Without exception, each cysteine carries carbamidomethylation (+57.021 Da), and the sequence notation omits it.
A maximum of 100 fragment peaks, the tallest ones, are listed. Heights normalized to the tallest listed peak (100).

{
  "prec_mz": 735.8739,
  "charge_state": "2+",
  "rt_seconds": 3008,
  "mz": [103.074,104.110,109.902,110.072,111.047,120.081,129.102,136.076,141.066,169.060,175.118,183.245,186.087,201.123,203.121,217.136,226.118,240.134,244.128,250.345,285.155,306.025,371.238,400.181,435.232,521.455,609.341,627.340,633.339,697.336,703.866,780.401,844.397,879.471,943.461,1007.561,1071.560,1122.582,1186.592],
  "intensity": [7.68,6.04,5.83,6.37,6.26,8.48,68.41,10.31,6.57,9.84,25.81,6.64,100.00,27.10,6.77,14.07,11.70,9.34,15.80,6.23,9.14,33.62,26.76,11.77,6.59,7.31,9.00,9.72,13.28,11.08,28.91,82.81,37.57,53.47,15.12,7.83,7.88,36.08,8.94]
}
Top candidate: ANVDKVFFDLM(ox)R (99%)
Modifications: oxidation on M11
Elemental formula: C66H103N17O19S
Calculated monoisotopic mass: 1469.7337 Da
Precursor mass error: -0.3 ppm
Bonds covered: 8 of 11
Neutral mass: 1469.733 Da
Order taken from the database: A1-N2, F8-D9, L10-M11
Peak assignments: imm. F 120.08, b2-NH3 169.06, y1 175.12, b2 186.09, b3 285.16, y3-CH4SO 371.24, b4 400.18, y3 435.23, b6-H2O 609.34, b6 627.34, y5 697.34, y6-CH4SO 780.40, y6 844.40, y7-CH4SO 879.47, y7 943.46, y8-CH4SO 1007.56, y8 1071.56, y9-CH4SO 1122.58, y9 1186.59

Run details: The sample was obtained from Homo sapiens. Conditions of this sample: run type: fraction series; material: kidney cortex biopsy, pooled; fraction: gel slice 19. Cleavage enzyme: trypsin. Note that the instrument was Q Exactive HF.